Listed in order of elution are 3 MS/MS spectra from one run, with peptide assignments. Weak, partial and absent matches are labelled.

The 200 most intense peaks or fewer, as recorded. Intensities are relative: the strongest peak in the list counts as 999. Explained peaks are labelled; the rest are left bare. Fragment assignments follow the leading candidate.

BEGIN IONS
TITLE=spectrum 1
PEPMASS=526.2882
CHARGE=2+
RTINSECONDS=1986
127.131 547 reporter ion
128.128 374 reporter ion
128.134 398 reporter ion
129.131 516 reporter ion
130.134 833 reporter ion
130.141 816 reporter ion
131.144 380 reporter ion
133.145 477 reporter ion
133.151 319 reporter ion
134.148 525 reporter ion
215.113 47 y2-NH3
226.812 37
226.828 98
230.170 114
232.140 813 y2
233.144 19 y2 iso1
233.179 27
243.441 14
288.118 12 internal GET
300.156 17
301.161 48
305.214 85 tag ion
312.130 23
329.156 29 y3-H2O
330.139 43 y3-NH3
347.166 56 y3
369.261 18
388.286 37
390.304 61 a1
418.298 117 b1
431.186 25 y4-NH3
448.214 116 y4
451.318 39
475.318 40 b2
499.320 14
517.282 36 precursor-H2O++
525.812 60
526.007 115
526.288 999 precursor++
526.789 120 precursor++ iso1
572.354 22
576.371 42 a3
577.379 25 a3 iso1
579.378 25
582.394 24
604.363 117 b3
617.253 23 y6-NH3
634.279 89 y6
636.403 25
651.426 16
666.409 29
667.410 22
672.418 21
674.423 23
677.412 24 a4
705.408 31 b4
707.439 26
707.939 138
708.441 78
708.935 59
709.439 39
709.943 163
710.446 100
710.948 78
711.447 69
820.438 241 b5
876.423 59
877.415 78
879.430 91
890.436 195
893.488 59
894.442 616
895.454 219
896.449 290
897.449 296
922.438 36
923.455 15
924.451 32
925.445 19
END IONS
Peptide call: [TMTpro]-IGETN[Deamidated]GR
Match confidence: 0.99
Theoretical neutral mass: 1050.5630 Da | Precursor error: -1.1 ppm | Share of listed intensity explained: 70% | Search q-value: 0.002

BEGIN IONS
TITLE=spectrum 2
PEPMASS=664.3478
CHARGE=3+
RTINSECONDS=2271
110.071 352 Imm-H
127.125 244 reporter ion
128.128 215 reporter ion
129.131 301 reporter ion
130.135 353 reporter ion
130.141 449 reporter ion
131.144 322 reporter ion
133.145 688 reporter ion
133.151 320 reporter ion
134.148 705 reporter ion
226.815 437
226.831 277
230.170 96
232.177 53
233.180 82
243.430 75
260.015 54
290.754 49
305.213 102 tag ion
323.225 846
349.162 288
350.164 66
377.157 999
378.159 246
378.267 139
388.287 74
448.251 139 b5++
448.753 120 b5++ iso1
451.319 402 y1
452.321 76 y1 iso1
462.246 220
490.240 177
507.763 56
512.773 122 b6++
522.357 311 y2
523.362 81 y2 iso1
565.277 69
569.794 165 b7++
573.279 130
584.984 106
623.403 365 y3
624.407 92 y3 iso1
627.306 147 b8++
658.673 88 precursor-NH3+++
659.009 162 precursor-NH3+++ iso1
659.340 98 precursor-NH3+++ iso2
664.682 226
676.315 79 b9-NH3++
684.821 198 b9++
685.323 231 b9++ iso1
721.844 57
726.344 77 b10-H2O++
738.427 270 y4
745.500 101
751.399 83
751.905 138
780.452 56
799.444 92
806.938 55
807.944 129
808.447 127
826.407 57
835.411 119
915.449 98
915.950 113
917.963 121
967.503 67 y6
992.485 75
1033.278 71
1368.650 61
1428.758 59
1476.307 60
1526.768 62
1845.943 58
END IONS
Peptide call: [TMTpro]-Q[Ammonia-loss]QHLTENDDTAK[TMTpro]
Match confidence: 0.35
Not ruled out: [TMTpro]-QQ[Ammonia-loss]HLTENDDTAK[TMTpro], probability 0.35
The peaks do not settle the modification site.

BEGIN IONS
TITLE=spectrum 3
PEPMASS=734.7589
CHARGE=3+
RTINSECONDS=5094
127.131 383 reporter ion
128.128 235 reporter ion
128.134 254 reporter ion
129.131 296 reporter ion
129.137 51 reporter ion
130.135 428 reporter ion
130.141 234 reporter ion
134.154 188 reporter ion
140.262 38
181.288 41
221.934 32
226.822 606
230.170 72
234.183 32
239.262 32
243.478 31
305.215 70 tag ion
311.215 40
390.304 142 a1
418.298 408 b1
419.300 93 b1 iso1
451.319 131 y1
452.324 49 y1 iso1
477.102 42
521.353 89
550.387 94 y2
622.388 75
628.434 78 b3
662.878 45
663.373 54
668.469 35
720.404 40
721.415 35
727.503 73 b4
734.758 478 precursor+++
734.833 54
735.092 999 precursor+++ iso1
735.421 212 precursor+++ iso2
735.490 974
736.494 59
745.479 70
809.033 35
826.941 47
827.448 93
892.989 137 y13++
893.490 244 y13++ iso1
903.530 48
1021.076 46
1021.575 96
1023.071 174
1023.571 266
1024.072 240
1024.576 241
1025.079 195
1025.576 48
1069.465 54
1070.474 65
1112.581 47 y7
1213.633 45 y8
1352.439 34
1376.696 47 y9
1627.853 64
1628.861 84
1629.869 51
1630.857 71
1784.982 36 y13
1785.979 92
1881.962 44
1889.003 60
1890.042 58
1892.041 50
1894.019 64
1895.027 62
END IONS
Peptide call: [TMTpro]-LPIVVYTPDNVDVK[TMTpro] + a sodium ion in place of a proton (+21.982 Da) (site open)
Match confidence: 0.90

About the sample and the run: Peptides were produced with trypsin as the protease. Instrument | Orbitrap Fusion Lumos.